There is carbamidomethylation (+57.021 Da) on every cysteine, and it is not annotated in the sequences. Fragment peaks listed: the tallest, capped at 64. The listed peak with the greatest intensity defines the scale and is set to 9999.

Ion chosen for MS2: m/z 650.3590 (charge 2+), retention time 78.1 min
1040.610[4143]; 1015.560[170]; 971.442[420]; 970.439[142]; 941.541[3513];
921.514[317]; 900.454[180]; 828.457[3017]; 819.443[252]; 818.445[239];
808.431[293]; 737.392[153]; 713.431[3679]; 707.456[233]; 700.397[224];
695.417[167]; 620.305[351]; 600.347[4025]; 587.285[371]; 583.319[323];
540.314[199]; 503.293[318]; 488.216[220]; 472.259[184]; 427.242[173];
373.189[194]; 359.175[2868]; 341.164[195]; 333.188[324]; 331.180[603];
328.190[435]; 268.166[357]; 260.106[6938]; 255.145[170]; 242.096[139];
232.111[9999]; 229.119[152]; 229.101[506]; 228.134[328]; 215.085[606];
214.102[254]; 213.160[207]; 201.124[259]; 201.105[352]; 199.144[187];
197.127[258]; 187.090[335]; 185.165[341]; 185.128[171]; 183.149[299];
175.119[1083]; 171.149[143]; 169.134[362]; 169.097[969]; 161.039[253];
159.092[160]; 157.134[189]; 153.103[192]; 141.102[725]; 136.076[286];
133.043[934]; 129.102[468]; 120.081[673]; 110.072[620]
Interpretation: CVVLDLPGLSAR (prob. 0.99)
Calculated monoisotopic mass: 1298.7017 Da; Error: +1.4 ppm; Protein: Type I phosphodiesterase/nucleotide pyrophosphatase family protein (MXAN_4303, Q1D4E5); Protein's organism: Myxococcus xanthus; Order not shown by the fragments: C1-V2, G8-L9, S10-A11
Explained peaks:
232.111: a2
260.106: b2
1040.610: y10
600.347: y6
713.431: y7
941.541: y9
828.457: y8
359.175: b3
175.119: y1
133.043: a1
331.180: a3
587.285: b5
268.166: int LPG
185.165: int VL-CO
333.188: y3
583.319: y6-NH3
503.293: y5
201.124: int LS
213.160: int VL
341.164: b3-H2O
199.144: int VV
472.259: b4
695.417: y7-H2O
229.119: int LD
171.149: int VV-CO
242.096: b2-H2O

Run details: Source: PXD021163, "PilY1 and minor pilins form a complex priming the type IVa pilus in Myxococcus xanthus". The analysed material came from Myxococcus xanthus DK 1622. Recorded for this sample: strain: DK1622 derivative. Cleavage enzyme: trypsin. These spectra were measured on Q Exactive.